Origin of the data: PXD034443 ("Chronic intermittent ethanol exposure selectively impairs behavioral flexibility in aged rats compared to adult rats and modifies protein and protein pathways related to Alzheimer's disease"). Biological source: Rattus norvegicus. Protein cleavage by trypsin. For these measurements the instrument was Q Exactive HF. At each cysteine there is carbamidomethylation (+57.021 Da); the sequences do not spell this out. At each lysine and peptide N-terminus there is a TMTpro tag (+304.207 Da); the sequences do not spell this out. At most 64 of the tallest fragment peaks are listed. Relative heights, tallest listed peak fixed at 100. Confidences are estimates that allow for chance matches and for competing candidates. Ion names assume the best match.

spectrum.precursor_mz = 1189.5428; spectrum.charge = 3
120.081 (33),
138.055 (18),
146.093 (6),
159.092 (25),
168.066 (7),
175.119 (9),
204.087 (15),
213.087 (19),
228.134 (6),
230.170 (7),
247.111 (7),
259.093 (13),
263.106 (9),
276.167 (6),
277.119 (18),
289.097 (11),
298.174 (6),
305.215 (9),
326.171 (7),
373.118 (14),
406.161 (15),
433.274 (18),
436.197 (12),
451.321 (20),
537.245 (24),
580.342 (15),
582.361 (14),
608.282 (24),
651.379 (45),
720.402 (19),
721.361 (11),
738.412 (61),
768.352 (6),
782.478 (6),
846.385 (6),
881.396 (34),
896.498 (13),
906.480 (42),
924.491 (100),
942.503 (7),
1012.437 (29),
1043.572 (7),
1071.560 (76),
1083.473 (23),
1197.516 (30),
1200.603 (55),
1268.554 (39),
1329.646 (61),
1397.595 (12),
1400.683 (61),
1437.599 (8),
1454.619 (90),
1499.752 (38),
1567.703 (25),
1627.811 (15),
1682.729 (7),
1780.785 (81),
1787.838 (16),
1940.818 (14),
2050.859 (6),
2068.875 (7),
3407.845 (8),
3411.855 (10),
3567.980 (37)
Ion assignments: 120.081 = immonium F | 159.092 = immonium W | 175.119 = y1 | 213.087 = internal PD | 228.134 = internal VQ | 259.093 = internal EE | 276.167 = y2 | 277.119 = internal FE | 289.097 = internal QC | 305.215 = tag ion | 326.171 = internal PDI | 373.118 = internal CPD | 406.161 = internal FEE | 433.274 = b1 | 436.197 = y3 | 537.245 = y4 | 580.342 = b2 | 608.282 = y5 | 651.379 = b3 | 720.402 = b4-H2O | 721.361 = y6 | 738.412 = b4 | 881.396 = y7 | 896.498 = a5 | 906.480 = b5-H2O | 924.491 = b5 | 1012.437 = y8 | 1071.560 = b6 | 1083.473 = y9 | 1197.516 = y10 | 1200.603 = b7 | 1268.554 = y11 | 1329.646 = b8 | 1397.595 = y12 | 1400.683 = b9 | 1437.599 = y13-NH3 | 1454.619 = y13 | 1499.752 = b10 | 1567.703 = y14 | 1627.811 = b11 | 1682.729 = y15 | 1787.838 = b12 | 2050.859 = y18-NH3
Likeliest peptide: QFASWFEEAVQCPDIGEANAMCLATCTR - secure
Modified residues: only the fixed ones
Formula: C146[13C]7H233N39[15N]2O49S4
Monoisotopic mass: 3565.6059 Da
Matched intensity: 80%
Protein match: Pyridoxine-5'-phosphate oxidase (Pnpo, O88794)
Organism: Rattus norvegicus
Neutral mass: 3565.607 Da
Order taken from the database: none